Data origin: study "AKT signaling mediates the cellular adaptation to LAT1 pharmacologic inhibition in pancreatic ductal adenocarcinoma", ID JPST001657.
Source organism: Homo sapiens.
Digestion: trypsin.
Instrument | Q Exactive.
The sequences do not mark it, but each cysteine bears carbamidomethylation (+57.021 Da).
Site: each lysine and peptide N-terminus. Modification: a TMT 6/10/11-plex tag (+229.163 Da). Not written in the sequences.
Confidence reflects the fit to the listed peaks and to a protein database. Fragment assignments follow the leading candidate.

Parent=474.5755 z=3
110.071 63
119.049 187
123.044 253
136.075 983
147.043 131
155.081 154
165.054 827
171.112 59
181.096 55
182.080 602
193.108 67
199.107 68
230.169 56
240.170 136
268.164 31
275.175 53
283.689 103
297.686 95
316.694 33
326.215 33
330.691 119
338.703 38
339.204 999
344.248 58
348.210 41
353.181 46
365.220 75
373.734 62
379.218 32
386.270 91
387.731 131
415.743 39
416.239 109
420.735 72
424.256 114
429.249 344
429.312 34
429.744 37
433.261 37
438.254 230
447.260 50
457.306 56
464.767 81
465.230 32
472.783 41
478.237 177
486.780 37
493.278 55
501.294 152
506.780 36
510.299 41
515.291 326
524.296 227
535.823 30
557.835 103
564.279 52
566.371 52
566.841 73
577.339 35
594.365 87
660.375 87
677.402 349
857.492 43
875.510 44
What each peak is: y1 (182.080), b1 (386.270), b2 (457.306), b3 (594.365), b3 2+ (297.686), b8 2+ (564.279), b3-NH3 (577.339), b4-H3PO4 (677.402), b4-H3PO4 2+ (339.204), b5-H3PO4 2+ (387.731), b6-H3PO4 2+ (438.254), b6-H2O 2+ (478.237), b7-H3PO4 2+ (486.780), b8-H3PO4 2+ (515.291), a2 (429.312), a3 (566.371), internal-PG (155.081), internal-GI (171.112), internal-PT-H2O (181.096), internal-PT (199.107), internal-PGI (268.164), internal-PTPG (353.181), H immonium (110.071), Y immonium (136.075), whole tag (230.169)
Best hit: RAHT(+79.97)PTPGIY
Estimated confidence: 0.95
Other possibilities: -
Precursor error: -1.4 ppm
Backbone bonds with an ion: 5 of 9
Protein match: Transformer-2 protein homolog alpha (TRA2A, Q13595)
Taxon: Homo sapiens
Neutral mass: 1420.705 Da
Termini: one end was not made by the enzyme
Order not fixed by the main ion series: T4-G8